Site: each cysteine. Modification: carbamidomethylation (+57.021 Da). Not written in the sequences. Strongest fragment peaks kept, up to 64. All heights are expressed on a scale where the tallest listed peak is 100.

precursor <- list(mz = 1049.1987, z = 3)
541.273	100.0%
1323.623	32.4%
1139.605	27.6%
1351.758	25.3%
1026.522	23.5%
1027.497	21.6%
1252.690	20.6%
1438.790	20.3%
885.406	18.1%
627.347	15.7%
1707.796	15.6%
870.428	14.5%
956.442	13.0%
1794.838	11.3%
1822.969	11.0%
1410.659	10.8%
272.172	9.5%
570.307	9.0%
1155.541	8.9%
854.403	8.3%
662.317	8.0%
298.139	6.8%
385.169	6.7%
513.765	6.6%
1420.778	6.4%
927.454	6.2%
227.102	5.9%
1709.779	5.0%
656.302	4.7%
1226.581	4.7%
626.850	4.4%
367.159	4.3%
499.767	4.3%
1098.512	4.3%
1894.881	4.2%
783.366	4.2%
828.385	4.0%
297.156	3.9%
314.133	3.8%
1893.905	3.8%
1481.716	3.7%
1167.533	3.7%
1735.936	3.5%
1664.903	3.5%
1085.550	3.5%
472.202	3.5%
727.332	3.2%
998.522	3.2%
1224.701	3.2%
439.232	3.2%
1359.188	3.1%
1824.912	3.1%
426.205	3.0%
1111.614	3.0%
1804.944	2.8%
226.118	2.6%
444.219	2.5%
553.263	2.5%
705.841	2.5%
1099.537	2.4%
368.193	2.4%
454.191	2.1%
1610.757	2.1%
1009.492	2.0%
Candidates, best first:
  LREIDGADGVLIVSPEASPAGAAAGTADPGDRP 99%
Modified residues: none; Molecular formula: C133H217N39O49; Bond coverage: 23 of 32; Source protein: PyrR bifunctional protein (pyrR, Q0RF76); Position in protein: 79-111; Organism: Frankia alni; Neutral mass: 3144.574 Da; Residues whose order the peaks leave open: L1-D5, G6-D8, G30-D31, R32-P33
Annotation: 541.273 -> y5, 1323.623 -> y15, 1139.605 -> b11, 1351.758 -> b13, 1026.522 -> b10, 1252.690 -> b12, 1438.790 -> b14, 885.406 -> y9, 627.347 -> b5, 1707.796 -> y19, 870.428 -> b8, 956.442 -> y10, 1794.838 -> y20, 1822.969 -> b18, 1410.659 -> y16, 272.172 -> y2, 570.307 -> b11++, 1155.541 -> y13, 854.403 -> y19++, 662.317 -> y15++, 298.139 -> int(PEA), 385.169 -> int(SPEA), 513.765 -> b10++, 1420.778 -> b14-H2O, 927.454 -> b9, 227.102 -> int(PE), 656.302 -> y6, 1226.581 -> y14, 626.850 -> b12++, 1098.512 -> y12, 828.385 -> y8, 297.156 -> int(PAGA), 314.133 -> int(SPE), 1893.905 -> y21, 1481.716 -> y17, 1735.936 -> b17, 1664.903 -> b16, 727.332 -> y7, 998.522 -> a10, 1224.701 -> a12, 439.232 -> int(PAGAAA), 426.205 -> y4-H2O, 1111.614 -> a11, 1804.944 -> b18-H2O, 226.118 -> int(PAG), 444.219 -> y4, 553.263 -> int(PEASPA), 705.841 -> y16++, 368.193 -> int(PAGAA), 1610.757 -> y18, 1009.492 -> b10-NH3

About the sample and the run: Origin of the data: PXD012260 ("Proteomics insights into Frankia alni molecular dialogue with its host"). The sample was obtained from Frankia alni ACN14a. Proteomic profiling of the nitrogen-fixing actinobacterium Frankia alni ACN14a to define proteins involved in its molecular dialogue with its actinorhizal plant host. The sample: strain: ACN14a. The protease here was trypsin. The instrument in this experiment was Q Exactive.